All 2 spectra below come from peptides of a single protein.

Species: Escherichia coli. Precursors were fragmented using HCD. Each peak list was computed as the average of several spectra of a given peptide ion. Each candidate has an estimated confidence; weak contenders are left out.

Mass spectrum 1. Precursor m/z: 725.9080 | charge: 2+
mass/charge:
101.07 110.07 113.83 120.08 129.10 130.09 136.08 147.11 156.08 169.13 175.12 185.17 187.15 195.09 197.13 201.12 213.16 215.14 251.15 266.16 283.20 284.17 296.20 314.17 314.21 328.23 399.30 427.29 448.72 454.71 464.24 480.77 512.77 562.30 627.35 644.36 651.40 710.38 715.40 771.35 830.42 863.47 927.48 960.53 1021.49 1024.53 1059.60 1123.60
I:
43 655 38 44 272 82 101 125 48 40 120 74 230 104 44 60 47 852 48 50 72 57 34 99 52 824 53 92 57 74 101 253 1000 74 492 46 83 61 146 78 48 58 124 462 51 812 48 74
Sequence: TLIVPPDAPM(+15.99)RPK, very strong
Explained peaks: 147.11 y1; 644.36 y5; 715.40 y6; 830.42 y7; 927.48 y8; 464.24 y8²⁺; 1024.53 y9; 512.77 y9²⁺; 1123.60 y10; 562.30 y10²⁺; 215.14 b2; 328.23 b3; 427.29 b4; 129.10 y1-H2O; 130.09 y1-NH3; 651.40 y6-CH4SO; 863.47 y8-CH4SO; 960.53 y9-CH4SO; 480.77 y9-CH4SO²⁺; 1059.60 y10-CH4SO; 197.13 b2-H2O; 187.15 a2; 399.30 a4; 185.17 internal IV-CO; 213.16 internal IV

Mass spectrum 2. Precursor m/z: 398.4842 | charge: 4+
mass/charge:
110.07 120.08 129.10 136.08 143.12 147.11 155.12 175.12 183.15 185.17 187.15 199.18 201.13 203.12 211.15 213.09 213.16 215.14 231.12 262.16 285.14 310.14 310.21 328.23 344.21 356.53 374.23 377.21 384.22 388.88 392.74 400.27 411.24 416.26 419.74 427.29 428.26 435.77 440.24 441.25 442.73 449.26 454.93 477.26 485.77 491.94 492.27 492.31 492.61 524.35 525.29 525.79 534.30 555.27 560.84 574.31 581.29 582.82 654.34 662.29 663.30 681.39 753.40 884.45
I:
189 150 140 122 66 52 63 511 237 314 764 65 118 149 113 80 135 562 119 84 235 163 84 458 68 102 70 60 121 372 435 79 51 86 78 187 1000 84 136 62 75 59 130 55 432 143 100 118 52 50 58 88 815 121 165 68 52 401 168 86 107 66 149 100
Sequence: TLIVPPDAPMRPKR, very strong
Explained peaks: 175.12 y1; 400.27 y3; 344.21 y5²⁺; 392.74 y6²⁺; 262.16 y6³⁺; 428.26 y7²⁺; 485.77 y8²⁺; 534.30 y9²⁺; 356.53 y9³⁺; 582.82 y10²⁺; 388.88 y10³⁺; 215.14 b2; 328.23 b3; 427.29 b4; 524.35 b5; 384.22 y6-NH3²⁺; 419.74 y7-NH3²⁺; 477.26 y8-NH3²⁺; 525.29 y9-H2O²⁺; 525.79 y9-NH3²⁺; 574.31 y10-NH3²⁺; 310.21 b3-H2O; 187.15 a2; 185.17 internal IV-CO; 213.09 internal PD; 213.16 internal IV; 310.14 internal PPD

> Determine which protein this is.
ATP-dependent RNA helicase DeaD (deaD, P0A9P6).

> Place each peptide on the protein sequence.
TLIVPPDAPMRPK (437-449), TLIVPPDAPMRPKR (437-450).

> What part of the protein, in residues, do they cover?
They cover 2% of the protein, 14 of its 629 residues.